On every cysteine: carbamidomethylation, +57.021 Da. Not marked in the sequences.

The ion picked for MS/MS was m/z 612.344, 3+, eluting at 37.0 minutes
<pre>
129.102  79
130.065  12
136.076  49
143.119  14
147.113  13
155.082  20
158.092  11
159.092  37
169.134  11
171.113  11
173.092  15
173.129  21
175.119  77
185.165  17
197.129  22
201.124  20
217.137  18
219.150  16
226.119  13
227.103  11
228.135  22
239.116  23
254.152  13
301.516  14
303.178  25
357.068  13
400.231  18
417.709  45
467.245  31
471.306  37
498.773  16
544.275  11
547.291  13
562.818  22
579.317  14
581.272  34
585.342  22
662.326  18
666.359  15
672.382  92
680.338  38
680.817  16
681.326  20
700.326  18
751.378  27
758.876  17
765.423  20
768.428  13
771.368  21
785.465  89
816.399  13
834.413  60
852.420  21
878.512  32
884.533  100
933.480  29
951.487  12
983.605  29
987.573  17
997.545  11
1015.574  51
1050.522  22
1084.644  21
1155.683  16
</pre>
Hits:
1. HTVADGVATVVISNPAKR (near certain, 99%)
Formula: C79H135N25O25 | Calculated monoisotopic mass: 1834.0061 Da | Explained intensity: 57% | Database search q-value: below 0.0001 | Measured neutral mass: 1834.010 Da | Order taken from the database: H1-T2, V3-G6, P15-K17
Ions assigned:
- y1, 175.119
- y4, 471.306
- y5, 585.342
- y6, 672.382
- y7, 785.465
- y8, 884.533
- y9, 983.605
- y10, 1084.644
- y11, 1155.683
- b2, 239.116
- b6, 581.272
- b7, 680.338
- b8, 751.378
- b9, 852.420
- b10, 951.487
- y1-NH3, 158.092
- y7-NH3, 768.428
- b7-H2O, 662.326
- b9-H2O, 834.413
- b9-H2O++, 417.709
- b10-H2O, 933.480
- b10-H2O++, 467.245
- VA-CO internal, 143.119
- AT-H2O internal, 155.082
- VA internal, 171.113
- AT internal, 173.092
- TV-CO internal, 173.129
- TV internal, 201.124
- GVA internal, 228.135

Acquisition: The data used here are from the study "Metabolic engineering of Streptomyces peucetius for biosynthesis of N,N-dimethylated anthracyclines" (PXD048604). organism=Streptomyces peucetius subsp. caesius. Digested with trypsin. Note that the data were acquired on Q Exactive HF with HCD fragmentation.